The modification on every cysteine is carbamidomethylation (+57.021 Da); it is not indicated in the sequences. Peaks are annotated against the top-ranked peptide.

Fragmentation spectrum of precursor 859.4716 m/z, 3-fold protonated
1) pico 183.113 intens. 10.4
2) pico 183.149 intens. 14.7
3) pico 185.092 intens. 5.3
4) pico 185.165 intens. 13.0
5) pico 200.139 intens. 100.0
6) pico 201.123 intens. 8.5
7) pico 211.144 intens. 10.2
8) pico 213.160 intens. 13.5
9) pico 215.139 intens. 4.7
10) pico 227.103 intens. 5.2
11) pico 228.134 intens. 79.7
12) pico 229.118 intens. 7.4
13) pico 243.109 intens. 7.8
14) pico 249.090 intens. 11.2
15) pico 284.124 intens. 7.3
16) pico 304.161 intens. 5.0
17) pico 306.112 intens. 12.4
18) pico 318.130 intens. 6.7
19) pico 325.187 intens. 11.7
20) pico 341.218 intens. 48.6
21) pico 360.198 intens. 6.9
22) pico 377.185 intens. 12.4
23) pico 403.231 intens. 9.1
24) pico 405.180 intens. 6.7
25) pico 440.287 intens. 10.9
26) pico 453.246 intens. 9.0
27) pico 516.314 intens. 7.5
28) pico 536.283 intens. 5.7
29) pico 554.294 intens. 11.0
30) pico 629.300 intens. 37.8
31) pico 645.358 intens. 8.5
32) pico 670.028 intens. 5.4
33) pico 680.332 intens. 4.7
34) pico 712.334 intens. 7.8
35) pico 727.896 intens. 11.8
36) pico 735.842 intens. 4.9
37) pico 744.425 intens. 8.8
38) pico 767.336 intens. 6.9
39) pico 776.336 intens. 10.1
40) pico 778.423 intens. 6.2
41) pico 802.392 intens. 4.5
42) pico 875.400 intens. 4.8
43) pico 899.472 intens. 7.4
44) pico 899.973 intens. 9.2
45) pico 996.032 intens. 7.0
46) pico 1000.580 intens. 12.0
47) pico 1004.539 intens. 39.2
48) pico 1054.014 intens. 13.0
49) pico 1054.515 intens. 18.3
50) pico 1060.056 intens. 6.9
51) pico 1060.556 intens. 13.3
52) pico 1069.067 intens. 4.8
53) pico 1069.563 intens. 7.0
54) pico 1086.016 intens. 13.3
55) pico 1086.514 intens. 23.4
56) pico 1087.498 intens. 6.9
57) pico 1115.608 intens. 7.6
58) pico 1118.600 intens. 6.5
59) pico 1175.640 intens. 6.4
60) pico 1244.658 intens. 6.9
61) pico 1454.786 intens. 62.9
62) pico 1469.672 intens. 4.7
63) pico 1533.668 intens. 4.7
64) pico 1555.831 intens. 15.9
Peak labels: 304.161 = y2 +ER | 403.231 = y3 +V | 516.314 = y4 +I | 645.358 = y5 +E | 744.425 = y6 +V | 1000.580 = y8 +QK | 1115.608 = y9 +D | 1244.658 = y10 +E | 1454.786 = y12 +PI | 727.896 = y12 2+ | 1555.831 = y13 +T | 778.423 = y13 2+ | 899.472 = y15 2+ +NQ | 1004.539 = y17 2+ +PL | 1069.067 = y18 2+ +E | 1118.600 = y19 2+ +V | 228.134 = b2 +NI | 341.218 = b3 +I | 440.287 = b4 +V | 996.032 = y17-NH3 2+ | 1060.056 = y18-H2O 2+ | 1060.556 = y18-NH3 2+ | 200.139 = a2 | 183.149 = internal PL-CO | 185.165 = internal IV-CO | 201.123 = internal VE-CO | 211.144 = internal PL | 213.160 = internal IV | 227.103 = internal EP | 229.118 = internal VE | 243.109 = internal NQ | 325.187 = internal PLN | 453.246 = internal PLNQ | 554.294 = internal PLNQT | 899.973 = y15 2+ M+1 | 1069.563 = y18 2+ M+1
Best hit: NIIVEPLNQTPIEDQKVEIVER
Reliability: confident, 99%
Modifications: none
Calculated monoisotopic mass: 2575.3857 Da
Matched intensity: 70%
Cleavages seen: 15 of 21
Protein match: S-adenosylmethionine synthase (mat, O27429)
Position in protein: 3-24
Protein's organism: Methanothermobacter thermautotrophicus
Observed mass: 2575.393 Da

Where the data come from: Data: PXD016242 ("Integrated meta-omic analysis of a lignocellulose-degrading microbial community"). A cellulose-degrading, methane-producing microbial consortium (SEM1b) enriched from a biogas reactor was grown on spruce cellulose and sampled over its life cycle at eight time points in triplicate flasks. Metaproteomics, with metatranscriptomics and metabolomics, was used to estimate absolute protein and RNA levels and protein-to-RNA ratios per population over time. Sample details: organism: SEM1b microbial consortium (Ruminiclostridium thermocellum, Coprothermobacter proteolyticus, Methanothermobacter thermautotrophicus and others); material: cells from culture; medium: spruce cellulose medium; time: 23 h. enzyme=trypsin. The instrument in this experiment was Q Exactive; ions were fragmented by HCD.